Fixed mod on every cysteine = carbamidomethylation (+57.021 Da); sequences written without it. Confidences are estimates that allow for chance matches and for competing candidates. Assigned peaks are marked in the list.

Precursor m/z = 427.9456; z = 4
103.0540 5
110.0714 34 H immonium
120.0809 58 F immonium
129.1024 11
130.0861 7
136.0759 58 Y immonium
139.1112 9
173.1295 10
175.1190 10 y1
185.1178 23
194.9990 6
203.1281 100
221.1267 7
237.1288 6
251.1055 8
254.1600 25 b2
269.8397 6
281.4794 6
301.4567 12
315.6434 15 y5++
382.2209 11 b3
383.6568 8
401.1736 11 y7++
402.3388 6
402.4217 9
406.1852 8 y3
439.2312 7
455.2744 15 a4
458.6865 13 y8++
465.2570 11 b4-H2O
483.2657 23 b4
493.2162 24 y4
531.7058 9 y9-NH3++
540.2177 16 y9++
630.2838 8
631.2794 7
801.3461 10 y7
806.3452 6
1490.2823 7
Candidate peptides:
* RPQTFYDGNHSCAR: 99%
Mods: only the fixed ones
Chemical formula: C71H105N25O23S
Precursor mass error: -0.2 ppm
Matched intensity: 56%
Bond coverage: 10 of 13
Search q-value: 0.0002
From protein: S-methyl-5'-thioadenosine phosphorylase (MTAP, A0A8D1JYN7)
Protein's organism: Sus scrofa
Precursor neutral mass: 1707.753 Da

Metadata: Sample from Sus scrofa domesticus. Protein digestion was performed with trypsin. The peptide ions were fragmented by HCD; the mass spectrometer was Q Exactive HF.